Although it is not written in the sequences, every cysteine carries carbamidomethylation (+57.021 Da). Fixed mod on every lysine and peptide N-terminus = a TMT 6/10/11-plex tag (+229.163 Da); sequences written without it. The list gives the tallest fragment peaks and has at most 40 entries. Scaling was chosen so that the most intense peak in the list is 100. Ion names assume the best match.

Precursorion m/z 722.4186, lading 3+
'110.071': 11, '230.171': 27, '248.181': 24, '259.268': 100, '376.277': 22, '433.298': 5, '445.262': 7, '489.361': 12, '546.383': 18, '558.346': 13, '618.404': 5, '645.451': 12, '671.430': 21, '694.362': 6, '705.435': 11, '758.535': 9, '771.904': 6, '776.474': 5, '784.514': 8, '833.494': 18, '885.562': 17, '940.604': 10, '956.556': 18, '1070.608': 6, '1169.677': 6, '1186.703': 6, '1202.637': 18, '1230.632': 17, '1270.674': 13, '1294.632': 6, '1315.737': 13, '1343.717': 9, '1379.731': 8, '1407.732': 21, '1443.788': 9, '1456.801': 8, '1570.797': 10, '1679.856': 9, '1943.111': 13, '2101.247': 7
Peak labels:
y1+ 376.277
y2+ 489.361
y3+ 618.404
y4+ 705.435
y5+ 776.474
y6+ 833.494
b2+ 445.262
b3+ 558.346
b4+ 671.430
b5+ 784.514
b9-CH4SO+ 1169.677
b12-NH3+ 1443.788
intact tag 230.171
Candidates:
1. NTILIM[Oxidation]TSNVGASELK - 0.90
Theoretical neutral mass: 2164.2179 Da; Error: +7.4 ppm; Cleavages seen: 10 of 15; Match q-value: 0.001; Protein match: Negative regulator of genetic competence ClpC/MecB (clpC, P37571)

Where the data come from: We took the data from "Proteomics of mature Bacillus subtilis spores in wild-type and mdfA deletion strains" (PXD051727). The material is from Bacillus subtilis PY79. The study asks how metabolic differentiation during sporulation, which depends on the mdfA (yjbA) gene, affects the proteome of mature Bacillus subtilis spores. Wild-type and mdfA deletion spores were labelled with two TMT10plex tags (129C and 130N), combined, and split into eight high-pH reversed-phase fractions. The sample: strain: PY79; material: mature spores; extract: high pH reversed-phase peptide fraction; fraction: 6. The digesting enzyme was trypsin. The data come from Orbitrap Fusion.